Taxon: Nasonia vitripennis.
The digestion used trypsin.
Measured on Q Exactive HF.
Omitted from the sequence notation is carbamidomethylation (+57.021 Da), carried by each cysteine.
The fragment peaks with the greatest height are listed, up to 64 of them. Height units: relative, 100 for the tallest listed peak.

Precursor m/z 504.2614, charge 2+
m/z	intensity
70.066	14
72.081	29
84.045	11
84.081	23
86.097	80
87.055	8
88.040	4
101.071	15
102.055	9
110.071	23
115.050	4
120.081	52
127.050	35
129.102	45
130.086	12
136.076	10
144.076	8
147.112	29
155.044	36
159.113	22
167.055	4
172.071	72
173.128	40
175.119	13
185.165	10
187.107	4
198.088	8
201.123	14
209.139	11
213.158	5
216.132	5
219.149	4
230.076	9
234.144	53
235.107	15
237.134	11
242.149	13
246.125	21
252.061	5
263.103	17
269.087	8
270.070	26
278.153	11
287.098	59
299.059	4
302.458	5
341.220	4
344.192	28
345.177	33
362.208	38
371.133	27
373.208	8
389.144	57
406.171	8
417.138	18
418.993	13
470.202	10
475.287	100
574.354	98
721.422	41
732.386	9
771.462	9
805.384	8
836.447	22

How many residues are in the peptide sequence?
Number of residues: 9.

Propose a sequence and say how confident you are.
GNDFVIQSK
Conf.: confident, 99%

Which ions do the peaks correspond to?
y1: 147.112
y2: 234.144
y4: 475.287
y5: 574.354
y6: 721.422
y7: 836.447
b2: 172.071
b3: 287.098
y1-H2O: 129.102
y1-NH3: 130.086
y2-H2O: 216.132
y3-H2O: 344.192
y3-NH3: 345.177
b2-NH3: 155.044
b3-H2O: 269.087
b3-NH3: 270.070
b4-NH3: 417.138
a2: 144.076
internal VI-CO: 185.165
internal VI: 213.158
internal ND: 230.076
internal DF-CO: 235.107
internal IQ: 242.149
internal DF: 263.103
internal VIQ: 341.220
imm(V): 72.081
imm(Q-NH3): 84.045
imm(K-NH3): 84.081
imm(L/I): 86.097
imm(N): 87.055
imm(D): 88.040
imm(Q): 101.071
imm(F): 120.081

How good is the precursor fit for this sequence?
Computed m/z 504.2615, giving -0.1 ppm error.

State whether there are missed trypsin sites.
None.